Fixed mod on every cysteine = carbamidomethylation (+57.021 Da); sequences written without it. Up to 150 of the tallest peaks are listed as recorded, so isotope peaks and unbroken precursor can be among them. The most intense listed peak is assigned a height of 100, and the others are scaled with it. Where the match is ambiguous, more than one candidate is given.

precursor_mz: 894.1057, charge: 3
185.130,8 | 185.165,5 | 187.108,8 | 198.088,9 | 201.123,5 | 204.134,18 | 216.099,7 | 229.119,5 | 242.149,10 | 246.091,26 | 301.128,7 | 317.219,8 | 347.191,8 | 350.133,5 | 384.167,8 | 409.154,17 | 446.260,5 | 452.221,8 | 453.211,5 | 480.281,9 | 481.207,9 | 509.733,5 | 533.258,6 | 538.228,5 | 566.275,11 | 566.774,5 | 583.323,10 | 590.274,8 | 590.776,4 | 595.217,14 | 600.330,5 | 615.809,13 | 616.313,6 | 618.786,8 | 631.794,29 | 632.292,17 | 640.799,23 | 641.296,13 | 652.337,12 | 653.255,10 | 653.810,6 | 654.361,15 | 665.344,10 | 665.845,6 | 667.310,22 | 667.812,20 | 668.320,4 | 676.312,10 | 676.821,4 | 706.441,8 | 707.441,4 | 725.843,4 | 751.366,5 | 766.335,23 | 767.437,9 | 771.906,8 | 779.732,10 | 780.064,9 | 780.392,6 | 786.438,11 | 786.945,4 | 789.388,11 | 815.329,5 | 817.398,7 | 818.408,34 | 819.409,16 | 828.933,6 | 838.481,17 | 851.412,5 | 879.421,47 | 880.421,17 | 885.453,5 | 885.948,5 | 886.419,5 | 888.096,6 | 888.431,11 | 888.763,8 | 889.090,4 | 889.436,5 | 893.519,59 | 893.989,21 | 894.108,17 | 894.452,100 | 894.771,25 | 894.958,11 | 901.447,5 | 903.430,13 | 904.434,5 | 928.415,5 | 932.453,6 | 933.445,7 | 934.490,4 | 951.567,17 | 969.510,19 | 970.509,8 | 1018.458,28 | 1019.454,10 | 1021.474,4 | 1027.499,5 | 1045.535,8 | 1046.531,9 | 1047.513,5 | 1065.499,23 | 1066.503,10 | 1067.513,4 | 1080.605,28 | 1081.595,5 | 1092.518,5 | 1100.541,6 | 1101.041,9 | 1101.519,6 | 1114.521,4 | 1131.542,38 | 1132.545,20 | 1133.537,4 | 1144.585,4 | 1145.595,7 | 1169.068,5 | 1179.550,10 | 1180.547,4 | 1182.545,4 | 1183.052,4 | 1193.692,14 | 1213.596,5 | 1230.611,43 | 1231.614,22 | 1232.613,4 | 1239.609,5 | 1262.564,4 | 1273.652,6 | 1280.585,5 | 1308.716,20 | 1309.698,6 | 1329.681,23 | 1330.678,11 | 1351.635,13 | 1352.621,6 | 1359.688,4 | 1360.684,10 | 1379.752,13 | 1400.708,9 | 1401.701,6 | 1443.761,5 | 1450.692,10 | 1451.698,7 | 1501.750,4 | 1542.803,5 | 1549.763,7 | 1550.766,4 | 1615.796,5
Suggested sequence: DVEHGDILWNTAVVIDNHGDYLGK
Match confidence: almost certain
PTMs: none
Precursor mass error: +0.9 ppm
Matched intensity: 52%
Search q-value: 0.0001
Source protein: Beta-ureidopropionase (PSYICH_LOCUS9571, A0A9P0GEC2)
Position in protein: 170-193
Taxon: Psylliodes chrysocephalus
Residues whose order the peaks leave open: D1-H4, G19-D20, G23-K24
Peak assignments: 187.11 -> a(2), 198.09 -> internal NT-H2O, 201.12 -> internal VE-CO, 204.13 -> y(2), 216.10 -> internal NT, 229.12 -> internal VE, 301.13 -> internal WN, 317.22 -> y(3), 452.22 -> y(8)²⁺, 453.21 -> a(4), 480.28 -> y(4), 481.21 -> b(4), 509.73 -> y(9)²⁺, 533.26 -> b(9)²⁺, 538.23 -> b(5), 566.28 -> y(10)²⁺, 566.77 -> y(10)²⁺ 13C, 590.27 -> b(10)²⁺, 590.78 -> b(10)²⁺ 13C, 615.81 -> y(11)²⁺, 616.31 -> y(11)²⁺ 13C, 631.79 -> b(11)-H2O²⁺, 632.29 -> b(11)-H2O²⁺ 13C, 640.80 -> b(11)²⁺, 641.30 -> b(11)²⁺ 13C, 652.34 -> y(6), 653.26 -> b(6), 665.34 -> y(12)²⁺, 665.85 -> y(12)²⁺ 13C, 667.31 -> b(12)-H2O²⁺, 667.81 -> b(12)-H2O²⁺ 13C, 676.31 -> b(12)²⁺, 725.84 -> b(13)²⁺, 766.34 -> b(7), 789.39 -> y(7), 879.42 -> b(8), 880.42 -> b(8) 13C, 888.10 -> precursor-H2O³⁺, 888.43 -> precursor-NH3³⁺, 888.76 -> precursor-NH3³⁺ 13C, 889.09 -> precursor-NH3³⁺ 13C2, 894.11 -> precursor³⁺, 901.45 -> y(16)²⁺, 903.43 -> y(8), 904.43 -> y(8) 13C, 1018.46 -> y(9), 1019.45 -> y(9) 13C, 1065.50 -> b(9), 1066.50 -> b(9) 13C, 1067.51 -> b(9) 13C2, 1100.54 -> y(20)²⁺, 1101.04 -> y(20)²⁺ 13C, 1114.52 -> y(10)-NH3, 1131.54 -> y(10), 1132.55 -> y(10) 13C, 1179.55 -> b(10), 1180.55 -> b(10) 13C, 1182.55 -> b(21)²⁺, 1183.05 -> b(21)²⁺ 13C, 1213.60 -> y(11)-NH3, 1230.61 -> y(11), 1231.61 -> y(11) 13C, 1232.61 -> y(11) 13C2, 1262.56 -> b(11)-H2O, 1280.59 -> b(11), 1329.68 -> y(12), 1330.68 -> y(12) 13C, 1351.64 -> b(12), 1400.71 -> y(13), 1401.70 -> y(13) 13C, 1450.69 -> b(13), 1451.70 -> b(13) 13C, 1501.75 -> y(14), 1549.76 -> b(14), 1550.77 -> b(14) 13C, 1615.80 -> y(15)
Further peaks fit a co-eluting peptide: MNYADIELAIAHVAEK/2 at m/z 894.46, with 246.09 -> b(2), 347.19 -> y(3), 409.15 -> b(3), 446.26 -> y(4), 583.32 -> y(5), 595.22 -> b(5), 654.36 -> y(6), 767.44 -> y(7), 838.48 -> y(8), 951.57 -> y(9), 1080.61 -> y(10), 1193.69 -> y(11), 1308.72 -> y(12), 1379.75 -> y(13)

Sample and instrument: The analysed material came from Psylliodes chrysocephalus. Experimental condition: material: whole body, adult females (pool of 4). The enzyme used for digestion was trypsin. Note that the data were acquired on Q Exactive with HCD fragmentation.